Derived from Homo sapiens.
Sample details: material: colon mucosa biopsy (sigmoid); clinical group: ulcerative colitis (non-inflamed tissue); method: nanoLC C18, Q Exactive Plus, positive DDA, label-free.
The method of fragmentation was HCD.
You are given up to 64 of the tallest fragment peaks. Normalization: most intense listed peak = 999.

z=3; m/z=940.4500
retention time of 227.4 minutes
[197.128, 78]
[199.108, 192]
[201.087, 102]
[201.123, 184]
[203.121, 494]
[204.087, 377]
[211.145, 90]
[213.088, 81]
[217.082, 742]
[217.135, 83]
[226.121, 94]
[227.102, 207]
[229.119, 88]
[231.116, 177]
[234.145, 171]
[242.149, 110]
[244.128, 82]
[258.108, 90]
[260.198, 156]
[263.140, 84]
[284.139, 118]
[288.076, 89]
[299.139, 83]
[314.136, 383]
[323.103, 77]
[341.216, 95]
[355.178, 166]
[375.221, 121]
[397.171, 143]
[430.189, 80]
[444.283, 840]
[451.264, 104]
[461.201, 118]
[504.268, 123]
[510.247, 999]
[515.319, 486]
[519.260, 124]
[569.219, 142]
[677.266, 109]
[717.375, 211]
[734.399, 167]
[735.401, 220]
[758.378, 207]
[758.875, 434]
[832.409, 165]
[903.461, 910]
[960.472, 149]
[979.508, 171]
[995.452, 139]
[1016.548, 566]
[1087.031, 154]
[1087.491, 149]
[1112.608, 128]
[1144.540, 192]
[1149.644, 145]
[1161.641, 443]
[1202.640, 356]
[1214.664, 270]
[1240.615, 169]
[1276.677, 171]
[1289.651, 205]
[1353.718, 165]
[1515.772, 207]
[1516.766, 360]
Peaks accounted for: 260.198 y2; 375.221 y3; 504.268 y4; 717.375 y6; 903.461 y7; 1016.548 y8; 1202.640 y9; 1289.651 y10; 1515.772 y12; 758.378 y12++; 244.128 y4-NH3++; 314.136 internal PES; 461.201 internal SEFP; 1516.766 y12 M+1
Assignment: [Acetyl]-AEENIVSRSEFPESWLWNVEDLK
Match probability: 0.90
Modifications: acetylation on the N-terminus | Calculated mass: 2818.3450 Da | Error: -6.0 ppm | Bonds covered: 9 of 22 | From protein: Complement C3 (C3, P01024) | Position in protein: 757-779 | Taxon: Homo sapiens